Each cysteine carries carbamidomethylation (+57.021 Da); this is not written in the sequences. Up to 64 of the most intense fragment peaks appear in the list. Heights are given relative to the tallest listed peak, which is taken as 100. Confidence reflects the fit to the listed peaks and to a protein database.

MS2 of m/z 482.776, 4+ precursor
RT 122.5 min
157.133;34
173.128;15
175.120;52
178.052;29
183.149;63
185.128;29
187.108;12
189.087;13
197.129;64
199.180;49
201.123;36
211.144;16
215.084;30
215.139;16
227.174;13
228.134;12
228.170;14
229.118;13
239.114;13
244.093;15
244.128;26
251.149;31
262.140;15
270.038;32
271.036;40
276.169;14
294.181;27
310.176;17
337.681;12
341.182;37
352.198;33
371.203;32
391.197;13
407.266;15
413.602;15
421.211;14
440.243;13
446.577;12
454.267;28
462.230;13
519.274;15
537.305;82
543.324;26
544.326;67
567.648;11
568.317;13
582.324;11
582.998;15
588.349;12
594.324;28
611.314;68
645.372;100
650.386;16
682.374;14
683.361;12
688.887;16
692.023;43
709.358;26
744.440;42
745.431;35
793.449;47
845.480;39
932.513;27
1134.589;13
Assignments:
mz,ion
294.181,y2
407.266,y3
544.326,y4
645.372,y5
744.440,y6
845.480,y7
932.513,y8
1134.589,y10
567.648,y15+++
228.170,b2
440.243,b4
276.169,y2-H2O
211.144,b2-NH3
341.182,PDK internal
352.198,THL internal
454.267,PDKL internal
682.374,PDKLLD internal
Peptide: KVPDKLLDSSTVTHLFK
Certainty: very strong, 99%
Molecular formula: C88H146N22O26 | Monoisotopic mass: 1927.0779 Da | Intensity explained: 29% | Backbone bonds with an ion: 10 of 16 | Stretches of unproven order: K1-V2, P3-D4, K5-L7, D8-S9, F16-K17

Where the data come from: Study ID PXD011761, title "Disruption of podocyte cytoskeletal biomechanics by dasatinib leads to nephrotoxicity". The analysed material came from Mus musculus. Sample conditions: strain: conditionally immortalized mouse podocyte line; material: differentiated podocytes (cultured cells); treatment: dasatinib; dose: 2 µM; time: 1 h treatment; extract: phosphotyrosine immunoprecipitation, in-gel trypsin digest. The protease here was trypsin. Tandem mass spectra were obtained on Q Exactive.